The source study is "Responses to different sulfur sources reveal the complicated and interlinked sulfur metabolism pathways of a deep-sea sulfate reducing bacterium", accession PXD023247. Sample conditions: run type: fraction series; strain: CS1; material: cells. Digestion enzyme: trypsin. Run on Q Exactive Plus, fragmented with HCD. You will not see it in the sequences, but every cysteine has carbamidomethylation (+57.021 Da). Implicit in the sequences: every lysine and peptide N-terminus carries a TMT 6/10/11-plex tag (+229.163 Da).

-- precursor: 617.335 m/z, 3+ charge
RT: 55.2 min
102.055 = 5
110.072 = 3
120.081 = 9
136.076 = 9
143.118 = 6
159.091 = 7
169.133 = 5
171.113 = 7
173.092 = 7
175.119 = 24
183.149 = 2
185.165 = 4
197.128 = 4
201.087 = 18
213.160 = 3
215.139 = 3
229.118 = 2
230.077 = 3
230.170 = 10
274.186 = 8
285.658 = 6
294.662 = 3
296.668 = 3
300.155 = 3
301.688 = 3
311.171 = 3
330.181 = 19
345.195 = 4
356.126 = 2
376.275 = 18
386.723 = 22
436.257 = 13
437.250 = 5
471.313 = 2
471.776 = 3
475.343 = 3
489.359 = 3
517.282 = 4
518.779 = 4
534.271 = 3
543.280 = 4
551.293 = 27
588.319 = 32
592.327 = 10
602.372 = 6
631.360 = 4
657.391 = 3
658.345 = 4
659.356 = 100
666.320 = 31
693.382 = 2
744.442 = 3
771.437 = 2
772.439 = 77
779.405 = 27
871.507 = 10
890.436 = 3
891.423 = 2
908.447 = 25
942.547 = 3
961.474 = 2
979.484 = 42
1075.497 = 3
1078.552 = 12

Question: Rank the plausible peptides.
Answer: DATAALVAELDNYVR
Estimated probability: 99%
Alternative assignments: none

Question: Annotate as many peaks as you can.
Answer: E immonium = 102.055, Y immonium = 136.076, int. VA-CO = 143.118, int. VA = 171.113, int. AT = 173.092, y1 = 175.119, int. LV-CO = 185.165, int. AE = 201.087, int. LV = 213.160, int. LD = 229.118, int. DN = 230.077, tag ion = 230.170, y2 = 274.186, int. VAE = 300.155, b1 = 345.195, y3 = 437.250, b3 = 517.282, y4-NH3 = 534.271, y4 = 551.293, b4 = 588.319, a5 = 631.360, b5 = 659.356, y5 = 666.320, a6 = 744.442, b6 = 772.439, y6 = 779.405, b7 = 871.507, y7-H2O = 890.436, y7-NH3 = 891.423, y7 = 908.447, b8 = 942.547, y8-H2O = 961.474, y8 = 979.484, y9 = 1078.552

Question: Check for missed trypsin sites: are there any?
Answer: None present.

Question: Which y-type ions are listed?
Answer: y1, y2, y3, y4, y5, y6, y7, y8 and y9.